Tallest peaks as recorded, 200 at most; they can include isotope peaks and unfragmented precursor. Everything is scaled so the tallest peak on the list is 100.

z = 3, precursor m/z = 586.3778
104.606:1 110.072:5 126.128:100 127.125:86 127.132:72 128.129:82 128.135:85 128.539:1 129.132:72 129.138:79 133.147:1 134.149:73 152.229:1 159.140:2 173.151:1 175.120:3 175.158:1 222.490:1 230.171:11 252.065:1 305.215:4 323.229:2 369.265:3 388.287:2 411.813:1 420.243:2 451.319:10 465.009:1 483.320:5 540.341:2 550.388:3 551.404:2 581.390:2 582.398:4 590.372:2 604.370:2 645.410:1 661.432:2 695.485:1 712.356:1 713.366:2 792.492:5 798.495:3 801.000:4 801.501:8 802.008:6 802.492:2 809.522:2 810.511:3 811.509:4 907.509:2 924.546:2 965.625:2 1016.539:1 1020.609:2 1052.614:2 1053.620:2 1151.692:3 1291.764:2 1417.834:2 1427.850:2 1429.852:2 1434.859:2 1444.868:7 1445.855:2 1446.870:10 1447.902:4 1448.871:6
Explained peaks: y1 = 451.32, y2 = 550.39, y4 = 792.49, y5 = 907.51, y6 = 1020.61, b1 2+ = 369.27, b3 = 965.63, b3 2+ = 483.32, b4 2+ = 540.34, b5 2+ = 604.37, y3-NH3 = 661.43, intact tag = 305.22, tag reporter = 126.13, tag reporter = 127.13, tag reporter = 127.13, tag reporter = 128.13, tag reporter = 128.14, tag reporter = 129.13, tag reporter = 129.14, tag reporter = 133.15, tag reporter = 134.15
Putative peptide: [+304.2071]-K[+304.2071]IDNQVK[+304.2071] (99%)
Chemical formula: C60[13C]21H140N14[15N]6O21 | Calculated mass: 1756.1029 Da | Matched intensity: 84% | Bond coverage: 6 of 6 | Source protein: VPS10 domain-containing receptor SorCS1 (Sorcs1, Q9JLC4) | Protein positions: 484-490 | Protein's organism: Mus musculus | Neutral mass: 1756.112 Da | Order not fixed by the main ion series: none

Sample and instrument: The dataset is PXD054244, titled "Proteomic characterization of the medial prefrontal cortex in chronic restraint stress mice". Taxonomy: Mus musculus. Experimental condition: material: medial prefrontal cortex. Proteolytic enzyme: trypsin. Run on Orbitrap Fusion Lumos.